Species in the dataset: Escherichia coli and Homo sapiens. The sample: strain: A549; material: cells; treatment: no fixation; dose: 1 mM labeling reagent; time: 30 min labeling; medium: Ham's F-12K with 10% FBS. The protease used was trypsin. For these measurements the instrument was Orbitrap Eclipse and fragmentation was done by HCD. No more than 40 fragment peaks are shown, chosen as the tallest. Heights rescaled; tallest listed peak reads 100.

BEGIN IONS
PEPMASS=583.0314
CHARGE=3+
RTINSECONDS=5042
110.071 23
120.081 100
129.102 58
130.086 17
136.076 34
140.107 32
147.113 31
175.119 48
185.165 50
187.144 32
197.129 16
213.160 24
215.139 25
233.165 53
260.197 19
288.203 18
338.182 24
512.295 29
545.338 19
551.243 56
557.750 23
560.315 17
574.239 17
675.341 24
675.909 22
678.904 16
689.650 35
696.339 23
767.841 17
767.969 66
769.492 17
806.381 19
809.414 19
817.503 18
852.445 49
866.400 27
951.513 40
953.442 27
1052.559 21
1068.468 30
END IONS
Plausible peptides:
* IVK(+56.03)ANKLDHVVTIIK: 0.40
Neutral mass: 1746.072 Da
Assigned peaks: y1 at 147.113; y2 at 260.197; y3++ at 187.144; y12++ at 675.909; y13++ at 767.969; y14++ at 817.503; y14+++ at 545.338; b2 at 213.160; y1-H2O at 129.102; y1-NH3 at 130.086; b12-H2O++ at 678.904; a2 at 185.165; Imm-H at 110.071